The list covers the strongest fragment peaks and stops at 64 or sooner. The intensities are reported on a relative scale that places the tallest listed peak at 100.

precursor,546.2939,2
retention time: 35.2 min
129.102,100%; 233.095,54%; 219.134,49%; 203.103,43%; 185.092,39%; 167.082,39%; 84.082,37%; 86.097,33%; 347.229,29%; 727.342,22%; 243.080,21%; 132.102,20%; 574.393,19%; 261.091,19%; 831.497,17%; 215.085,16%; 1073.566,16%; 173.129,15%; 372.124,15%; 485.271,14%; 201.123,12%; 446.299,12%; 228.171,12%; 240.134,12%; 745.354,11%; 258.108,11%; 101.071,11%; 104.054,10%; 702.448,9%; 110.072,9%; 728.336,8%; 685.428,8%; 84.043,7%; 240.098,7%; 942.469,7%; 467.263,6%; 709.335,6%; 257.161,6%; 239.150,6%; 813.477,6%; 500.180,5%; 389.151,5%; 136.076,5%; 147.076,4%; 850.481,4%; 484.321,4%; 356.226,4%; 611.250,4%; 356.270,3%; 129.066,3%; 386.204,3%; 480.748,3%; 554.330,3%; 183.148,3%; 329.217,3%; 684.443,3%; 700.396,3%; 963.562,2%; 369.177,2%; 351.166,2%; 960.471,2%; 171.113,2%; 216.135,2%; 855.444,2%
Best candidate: EMEQKVKSL
Confidence: 99%
Molecular formula: C46H82N12O16S; Calculated mass: 1090.5692 Da; Precursor error: +3.7 ppm; Intensity explained: 58%; Bond coverage: 7 of 8; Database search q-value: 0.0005; Taxon: Homo sapiens; Measured neutral mass: 1090.573 Da; Residues the ladder does not order: E1-M2
Peak annotations: immonium K-NH3 = 84.082; immonium L/I = 86.097; immonium Q = 101.071; immonium M = 104.054; y1+ = 132.102; y2-H2O+ = 201.123; KS internal = 216.135; y2+ = 219.134; KV internal = 228.171; a2+ = 233.095; EQ-H2O internal = 240.098; b2-H2O+ = 243.080; QK internal = 257.161; EQ internal = 258.108; b2+ = 261.091; y3-H2O+ = 329.217; y3+ = 347.229; b3-H2O+ = 372.124; EQK internal = 386.204; MEQ internal = 389.151; y4+ = 446.299; b8++ = 480.748; EQKV internal = 485.271; b4-H2O+ = 500.180; y5+ = 574.393; y6-H2O+ = 684.443; y6-NH3+ = 685.428; y6+ = 702.448; b6-H2O+ = 727.342; b6-NH3+ = 728.336; b6+ = 745.354; y7-H2O+ = 813.477; y7+ = 831.497; b7-H2O+ = 855.444; b8-H2O+ = 942.469

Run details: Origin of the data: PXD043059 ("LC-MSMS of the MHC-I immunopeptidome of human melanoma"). Material from Homo sapiens was analysed. Sample conditions: extract: MHC class I immunoprecipitated peptides. Keep in mind that nobody digested this sample with a protease before measuring it. Acquired on orbitrap.